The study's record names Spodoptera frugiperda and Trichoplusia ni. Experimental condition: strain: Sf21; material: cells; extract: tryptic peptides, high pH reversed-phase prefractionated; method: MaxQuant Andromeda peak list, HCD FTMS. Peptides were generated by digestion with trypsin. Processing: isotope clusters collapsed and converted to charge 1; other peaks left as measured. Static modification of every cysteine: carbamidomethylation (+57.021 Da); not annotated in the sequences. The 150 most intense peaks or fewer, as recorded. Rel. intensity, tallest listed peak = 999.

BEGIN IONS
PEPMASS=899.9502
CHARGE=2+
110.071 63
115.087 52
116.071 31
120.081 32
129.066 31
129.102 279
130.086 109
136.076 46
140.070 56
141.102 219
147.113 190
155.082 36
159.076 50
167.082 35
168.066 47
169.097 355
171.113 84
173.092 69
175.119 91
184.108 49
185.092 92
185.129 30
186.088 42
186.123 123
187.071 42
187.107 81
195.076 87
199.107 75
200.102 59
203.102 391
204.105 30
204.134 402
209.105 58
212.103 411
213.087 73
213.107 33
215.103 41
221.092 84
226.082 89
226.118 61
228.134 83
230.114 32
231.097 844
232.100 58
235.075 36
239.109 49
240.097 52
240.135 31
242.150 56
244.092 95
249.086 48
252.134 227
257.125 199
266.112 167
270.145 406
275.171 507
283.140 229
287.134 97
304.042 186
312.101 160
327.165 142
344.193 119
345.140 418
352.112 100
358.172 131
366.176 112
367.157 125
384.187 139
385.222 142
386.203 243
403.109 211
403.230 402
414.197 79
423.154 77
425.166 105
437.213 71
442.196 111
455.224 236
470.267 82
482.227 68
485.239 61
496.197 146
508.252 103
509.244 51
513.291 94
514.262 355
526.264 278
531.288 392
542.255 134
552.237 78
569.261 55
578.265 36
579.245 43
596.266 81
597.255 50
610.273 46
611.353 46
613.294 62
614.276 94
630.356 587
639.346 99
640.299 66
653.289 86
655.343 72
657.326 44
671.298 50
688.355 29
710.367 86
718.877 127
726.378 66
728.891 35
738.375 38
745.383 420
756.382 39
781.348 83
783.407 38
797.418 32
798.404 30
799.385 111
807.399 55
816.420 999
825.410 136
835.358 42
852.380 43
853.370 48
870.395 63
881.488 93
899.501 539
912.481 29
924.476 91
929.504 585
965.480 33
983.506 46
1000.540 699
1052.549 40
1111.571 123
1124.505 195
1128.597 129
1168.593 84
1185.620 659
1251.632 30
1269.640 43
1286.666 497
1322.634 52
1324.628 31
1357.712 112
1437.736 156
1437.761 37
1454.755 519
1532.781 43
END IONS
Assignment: TENPATGQAIADVQQAGK
Est. probability: 99%
Modifications: none
Molecular formula: C74H123N23O29
Calculated mass: 1797.8857 Da
Explained intensity: 72%
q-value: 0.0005
From protein: Aldehyde dehydrogenase, mitochondrial (LOC118273932, A0A2H1VQY3)
Observed mass: 1797.886 Da
Matched peaks:
147.113,y1
204.134,y2
275.171,y3
403.230,y4
531.288,y5
630.356,y6
745.383,y7
816.420,y8
929.504,y9
1000.540,y10
1128.597,y11
1185.620,y12
1286.666,y13
1357.712,y14
1454.755,y15
231.097,b2
345.140,b3
442.196,b4
614.276,b6
671.298,b7
870.395,b9
129.102,y1-H2O
130.086,y1-NH3
186.123,y2-H2O
187.107,y2-NH3
386.203,y4-NH3
514.262,y5-NH3
798.404,y8-H2O
912.481,y9-NH3
983.506,y10-NH3
1111.571,y11-NH3
1168.593,y12-NH3
1269.640,y13-NH3
1437.736,y15-NH3
718.877,y15-H2O++
213.087,b2-H2O
425.166,b4-NH3
596.266,b6-H2O
597.255,b6-NH3
653.289,b7-H2O
781.348,b8-H2O
852.380,b9-H2O
853.370,b9-NH3
203.102,a2
414.197,a4
129.066,internal AG
141.102,internal PA-CO
155.082,internal AT-H2O
159.076,internal TG
169.097,internal PA
173.092,internal AT
184.108,internal NP-CO
185.129,internal AI
186.088,internal GQ
187.071,internal AD
200.102,internal QA
212.103,internal NP
215.103,internal DV
226.082,internal EN-H2O
228.134,internal VQ
230.114,internal ATG
244.092,internal EN
252.134,internal PAT-H2O
257.125,internal QQ
270.145,internal PAT
283.140,internal NPA
287.134,internal TGQ
327.165,internal PATG
358.172,internal ATGQ
384.187,internal NPAT
455.224,internal PATGQ
526.264,internal PATGQA
204.105,a2 M+1
213.107,internal NP M+1
232.100,b2 M+1